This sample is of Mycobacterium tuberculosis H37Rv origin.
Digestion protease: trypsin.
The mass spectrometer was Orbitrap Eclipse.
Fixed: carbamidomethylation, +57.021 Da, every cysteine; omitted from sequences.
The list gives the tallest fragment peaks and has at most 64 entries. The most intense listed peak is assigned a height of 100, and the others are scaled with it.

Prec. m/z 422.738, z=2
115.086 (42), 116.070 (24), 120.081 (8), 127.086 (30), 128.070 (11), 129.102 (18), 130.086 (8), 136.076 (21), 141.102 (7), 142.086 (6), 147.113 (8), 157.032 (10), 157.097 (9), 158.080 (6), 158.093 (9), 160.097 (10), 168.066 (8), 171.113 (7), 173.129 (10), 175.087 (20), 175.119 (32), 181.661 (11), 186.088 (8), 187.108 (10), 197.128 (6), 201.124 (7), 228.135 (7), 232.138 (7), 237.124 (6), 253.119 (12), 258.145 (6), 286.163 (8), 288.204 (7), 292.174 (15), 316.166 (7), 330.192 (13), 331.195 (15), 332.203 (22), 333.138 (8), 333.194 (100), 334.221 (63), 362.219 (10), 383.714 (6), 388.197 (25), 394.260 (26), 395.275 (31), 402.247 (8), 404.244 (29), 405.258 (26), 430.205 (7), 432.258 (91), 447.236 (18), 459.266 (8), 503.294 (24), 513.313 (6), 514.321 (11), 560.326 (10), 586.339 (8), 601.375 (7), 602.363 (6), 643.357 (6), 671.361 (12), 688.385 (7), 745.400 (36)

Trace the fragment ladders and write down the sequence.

Given a precursor m/z of 422.738 and a charge of 2+, the neutral mass equals 843.461 Da.

y fragments, read from the C-terminus, starting with one water and one proton (19.018):
y1 147.113: +128.095 = K
y2 333.194: +186.081 = W
y3 447.236: +114.042 = N
y4 560.326: +113.090 = L/I
y5 688.385: +128.059 = Q
y6 745.400: +57.015 = G
Remaining mass between the last y ion and MH+: 99.07 = V

Answer: the peptide is VGQINWK, with calculated mass 843.460 Da. These steps cannot tell L from I.

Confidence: 99%
Peak assignments:
y1: 147.113
y2: 333.194
y3: 447.236
y4: 560.326
y5: 688.385
y6: 745.400
b2: 157.097
y1-NH3: 130.086
y2-NH3: 316.166
y3-NH3: 430.205
y5-NH3: 671.361
a2: 129.102